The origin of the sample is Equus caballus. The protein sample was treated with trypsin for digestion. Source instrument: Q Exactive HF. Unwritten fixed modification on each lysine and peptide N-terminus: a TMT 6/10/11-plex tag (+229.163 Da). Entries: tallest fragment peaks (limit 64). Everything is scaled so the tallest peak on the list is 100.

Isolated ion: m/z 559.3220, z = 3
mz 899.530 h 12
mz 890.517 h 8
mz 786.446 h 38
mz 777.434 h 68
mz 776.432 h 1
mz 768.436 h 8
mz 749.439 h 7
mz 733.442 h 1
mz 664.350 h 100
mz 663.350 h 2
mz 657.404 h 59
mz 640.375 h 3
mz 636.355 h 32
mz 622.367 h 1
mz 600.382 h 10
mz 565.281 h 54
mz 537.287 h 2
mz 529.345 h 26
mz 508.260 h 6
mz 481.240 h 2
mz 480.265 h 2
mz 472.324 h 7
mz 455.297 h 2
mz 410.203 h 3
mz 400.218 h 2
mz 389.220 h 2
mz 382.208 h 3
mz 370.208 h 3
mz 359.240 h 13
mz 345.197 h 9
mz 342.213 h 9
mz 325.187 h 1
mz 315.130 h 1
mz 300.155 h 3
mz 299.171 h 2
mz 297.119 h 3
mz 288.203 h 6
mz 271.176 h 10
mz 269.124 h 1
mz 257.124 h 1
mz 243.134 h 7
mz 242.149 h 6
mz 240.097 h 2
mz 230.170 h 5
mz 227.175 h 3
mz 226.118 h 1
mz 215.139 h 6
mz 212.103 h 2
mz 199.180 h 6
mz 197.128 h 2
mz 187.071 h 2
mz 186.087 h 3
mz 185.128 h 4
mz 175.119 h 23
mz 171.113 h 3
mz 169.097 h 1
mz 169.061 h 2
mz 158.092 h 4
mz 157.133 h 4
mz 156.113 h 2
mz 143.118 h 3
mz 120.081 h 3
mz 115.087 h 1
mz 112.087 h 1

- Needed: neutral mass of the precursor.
  Subtract 1.00728 from the m/z and multiply the result by 3: 1674.944 Da.

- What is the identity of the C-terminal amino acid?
  That is arginine (R).

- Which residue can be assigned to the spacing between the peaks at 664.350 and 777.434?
  Gap: 113.084 | Match: leucine or isoleucine (L/I) | Residue mass: 113.084

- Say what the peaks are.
  112.09 -> imm. R-NH3, 143.12 -> internal-GL-CO, 157.13 -> internal-LA-CO, 158.09 -> y1-NH3, 169.06 -> internal-EG-H2O, 171.11 -> internal-GL, 175.12 -> y1, 185.13 -> internal-LA, 186.09 -> internal-GAG, 187.07 -> internal-EG, 199.18 -> internal-LL-CO, 215.14 -> internal-LE-CO, 227.18 -> internal-LL, 230.17 -> tag ion, 242.15 -> internal-AGL, 243.13 -> internal-LE, 271.18 -> y2-NH3, 288.20 -> y2, 299.17 -> internal-GAGL, 300.16 -> internal-LEG, 315.13 -> internal-EGAG, 342.21 -> y3-NH3, 345.20 -> b1, 359.24 -> y3, 455.30 -> y4-NH3, 472.32 -> y4, 480.27 -> a2, 508.26 -> b2, 529.35 -> y5, 537.29 -> a3, 565.28 -> b3, 600.38 -> y6, 636.36 -> a4, 640.38 -> y7-NH3, 657.40 -> y7, 664.35 -> b4, 749.44 -> a5, 768.44 -> y8-H2O, 777.43 -> b5, 786.45 -> y8, 890.52 -> b6, 899.53 -> y9

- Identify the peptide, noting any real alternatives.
  DYGVLLEGAGLALR 99%

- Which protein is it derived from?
  Thioredoxin-dependent peroxide reductase, mitochondrial (PRDX3, F6Z7J2), residues 267 to 280 (not unique: other genes encoding it, 1).

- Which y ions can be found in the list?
  y1, y2, y3, y4, y5, y6, y7, y8 and y9.